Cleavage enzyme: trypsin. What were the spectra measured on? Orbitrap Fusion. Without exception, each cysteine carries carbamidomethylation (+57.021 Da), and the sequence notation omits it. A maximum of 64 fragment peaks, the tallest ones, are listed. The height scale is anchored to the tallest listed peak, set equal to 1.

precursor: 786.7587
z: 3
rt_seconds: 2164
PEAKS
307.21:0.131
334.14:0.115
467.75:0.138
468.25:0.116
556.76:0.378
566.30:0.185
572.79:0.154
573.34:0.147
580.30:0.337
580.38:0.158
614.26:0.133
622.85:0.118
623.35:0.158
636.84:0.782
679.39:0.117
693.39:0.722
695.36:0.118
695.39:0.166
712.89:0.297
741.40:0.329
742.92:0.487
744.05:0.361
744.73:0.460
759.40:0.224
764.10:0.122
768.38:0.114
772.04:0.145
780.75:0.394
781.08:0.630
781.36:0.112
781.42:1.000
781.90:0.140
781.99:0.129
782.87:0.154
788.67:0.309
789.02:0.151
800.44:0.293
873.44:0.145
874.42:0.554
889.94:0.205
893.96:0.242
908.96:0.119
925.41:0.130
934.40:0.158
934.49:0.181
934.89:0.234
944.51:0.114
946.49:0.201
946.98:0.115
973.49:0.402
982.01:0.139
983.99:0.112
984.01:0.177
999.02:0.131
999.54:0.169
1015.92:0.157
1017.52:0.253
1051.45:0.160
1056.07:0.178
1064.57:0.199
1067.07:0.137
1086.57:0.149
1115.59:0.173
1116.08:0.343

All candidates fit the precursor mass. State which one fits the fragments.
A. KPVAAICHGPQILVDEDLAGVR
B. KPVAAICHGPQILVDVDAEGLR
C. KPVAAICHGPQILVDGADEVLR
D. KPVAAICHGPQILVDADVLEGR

Which one? D, KPVAAICHGPQILVDADVLEGR. Matching b and y ions: 20 for A, 20 for B, 20 for C and 22 for D.

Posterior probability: 99%
Interpreted peaks:
y5: 573.34
y7 +AD: 759.40
y8 +D: 874.42
y9 +V: 973.49
y10 +L: 1086.57
y13++ +PQI: 712.89
y14++ +G: 741.40
y16++ +CH: 889.94
y17++ +I: 946.49
y18++ +A: 982.01
y19++ +A: 1017.52
y20++ +V: 1067.07
y21++ +P: 1115.59
y21+++: 744.05
b6: 580.38
b9 +CHG: 934.49
b9++: 467.75
b11++ +PQ: 580.30
b12++ +I: 636.84
b13++ +L: 693.39
b14++ +V: 742.92
b15++ +D: 800.44
b19++: 999.54
b3-H2O: 307.21
precursor-H2O+++: 780.75
precursor-NH3+++: 781.08
precursor-NH3+++ isotope: 781.42
y21++ isotope: 1116.08